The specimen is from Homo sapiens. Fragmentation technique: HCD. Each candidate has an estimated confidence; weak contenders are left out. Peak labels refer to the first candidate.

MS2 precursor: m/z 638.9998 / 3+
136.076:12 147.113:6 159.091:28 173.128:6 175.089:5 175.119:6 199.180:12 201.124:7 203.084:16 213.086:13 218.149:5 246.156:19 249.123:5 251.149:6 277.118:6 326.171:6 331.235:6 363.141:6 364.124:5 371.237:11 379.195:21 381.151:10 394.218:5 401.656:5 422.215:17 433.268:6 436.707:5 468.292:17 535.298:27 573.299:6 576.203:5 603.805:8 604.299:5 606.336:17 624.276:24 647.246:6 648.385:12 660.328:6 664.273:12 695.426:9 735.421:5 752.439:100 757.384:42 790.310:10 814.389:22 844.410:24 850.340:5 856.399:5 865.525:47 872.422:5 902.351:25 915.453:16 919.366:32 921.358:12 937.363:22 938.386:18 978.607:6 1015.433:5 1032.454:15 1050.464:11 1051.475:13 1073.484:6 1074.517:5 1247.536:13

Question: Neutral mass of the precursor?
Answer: 1913.978 Da, which is the difference m/z − 1.00728 multiplied by 3.

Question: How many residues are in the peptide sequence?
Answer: The peptide has 17 residues.

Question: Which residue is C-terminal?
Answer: K, that is, lysine.

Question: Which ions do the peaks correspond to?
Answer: [(147.113, "y1"), (159.091, "imm W"), (201.124, "y2-NH3"), (213.086, "int(PD)"), (218.149, "y2"), (251.149, "int(LH)"), (331.235, "y3"), (363.141, "b3-H2O"), (364.124, "b3-NH3"), (381.151, "b3"), (422.215, "int(GNLH)"), (433.268, "y8++"), (468.292, "y4"), (576.203, "b5-NH3"), (647.246, "b6-NH3"), (664.273, "b6"), (695.426, "y6"), (735.421, "y7-NH3"), (752.439, "y7"), (850.340, "b7"), (865.525, "y8"), (919.366, "b8-H2O"), (978.607, "y9"), (1032.454, "b9-H2O"), (1050.464, "b9"), (1051.475, "b9 M+1")]

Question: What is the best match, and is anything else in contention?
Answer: QDHPDAWSLIGNLHLAK
How sure: very strong, 99%
Other candidates: -

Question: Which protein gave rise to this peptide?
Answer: RNA polymerase-associated protein CTR9 homolog (CTR9, Q6PD62), residues 562 to 578.